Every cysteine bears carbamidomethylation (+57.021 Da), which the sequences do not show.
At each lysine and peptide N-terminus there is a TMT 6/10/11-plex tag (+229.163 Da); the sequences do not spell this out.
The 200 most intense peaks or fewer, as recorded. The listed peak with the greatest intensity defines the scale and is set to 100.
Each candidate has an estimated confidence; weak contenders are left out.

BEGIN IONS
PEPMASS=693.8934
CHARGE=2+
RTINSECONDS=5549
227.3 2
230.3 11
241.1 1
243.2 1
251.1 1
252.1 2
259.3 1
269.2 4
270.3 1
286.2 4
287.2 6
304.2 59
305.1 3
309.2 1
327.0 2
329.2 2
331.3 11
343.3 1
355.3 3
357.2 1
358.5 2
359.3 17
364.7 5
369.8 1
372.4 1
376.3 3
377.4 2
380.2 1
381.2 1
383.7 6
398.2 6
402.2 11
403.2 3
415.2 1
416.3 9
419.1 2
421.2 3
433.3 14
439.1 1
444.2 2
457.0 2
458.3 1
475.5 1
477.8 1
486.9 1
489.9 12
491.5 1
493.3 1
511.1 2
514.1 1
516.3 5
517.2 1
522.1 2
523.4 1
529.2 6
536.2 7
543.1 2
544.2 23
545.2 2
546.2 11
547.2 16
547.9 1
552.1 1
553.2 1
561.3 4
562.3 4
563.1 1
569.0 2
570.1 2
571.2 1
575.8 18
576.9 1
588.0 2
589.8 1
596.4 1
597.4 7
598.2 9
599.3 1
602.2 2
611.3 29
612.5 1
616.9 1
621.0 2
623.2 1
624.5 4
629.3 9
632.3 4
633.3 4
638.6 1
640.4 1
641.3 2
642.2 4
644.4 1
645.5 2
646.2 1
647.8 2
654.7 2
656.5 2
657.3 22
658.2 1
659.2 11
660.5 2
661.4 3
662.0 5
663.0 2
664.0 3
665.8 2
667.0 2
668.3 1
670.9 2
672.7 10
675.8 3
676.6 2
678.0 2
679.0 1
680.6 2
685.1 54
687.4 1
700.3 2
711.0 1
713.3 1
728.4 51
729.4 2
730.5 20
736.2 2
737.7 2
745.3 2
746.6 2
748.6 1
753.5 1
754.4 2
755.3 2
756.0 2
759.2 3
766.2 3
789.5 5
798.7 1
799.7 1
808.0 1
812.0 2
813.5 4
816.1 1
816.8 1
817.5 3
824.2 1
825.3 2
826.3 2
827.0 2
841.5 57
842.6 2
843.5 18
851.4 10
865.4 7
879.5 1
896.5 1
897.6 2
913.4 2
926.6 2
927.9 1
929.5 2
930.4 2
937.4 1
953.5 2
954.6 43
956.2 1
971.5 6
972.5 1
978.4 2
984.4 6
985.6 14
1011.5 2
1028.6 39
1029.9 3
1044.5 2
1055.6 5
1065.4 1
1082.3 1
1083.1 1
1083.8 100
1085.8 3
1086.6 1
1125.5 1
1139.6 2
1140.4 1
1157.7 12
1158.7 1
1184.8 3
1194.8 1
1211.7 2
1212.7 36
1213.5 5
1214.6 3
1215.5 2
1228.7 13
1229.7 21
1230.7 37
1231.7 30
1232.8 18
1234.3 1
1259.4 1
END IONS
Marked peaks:
mz,ion
304.2,y2
433.3,y3
546.2,y4
730.5,y6
843.5,y7
971.5,y8
1028.6,y9
359.3,b1
416.3,b2
544.2,b3
728.4,b5
841.5,b6
954.6,b7
1083.8,b8
1212.7,b9
286.2,y2-H2O
287.2,y2-NH3
953.5,y8-H2O
398.2,b2-H2O
331.3,a1
516.3,a3
813.5,a6
685.1,prec-H2O++
545.2,b3 13C
729.4,b5 13C
842.6,b6 13C
972.5,y8 13C
Peptide call: EGQLALLEER
Assignment confidence: high, 99%
Close rivals: none in contention
Modifications: only the fixed ones; Formula: C57[13C]4H104N15[15N]O20; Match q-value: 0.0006; Source protein: tRNAHis guanylyltransferase (PAPYR_2326, A0ABQ8UR26); Residues: 220-229; Order not shown by the fragments: none

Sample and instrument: The sample analysed here came from Paratrimastix pyriformis. Cleaved with trypsin. Spectra were acquired by CID fragmentation; the instrument was Orbitrap Fusion. MS2 resolution: low (0.5 m/z tolerance).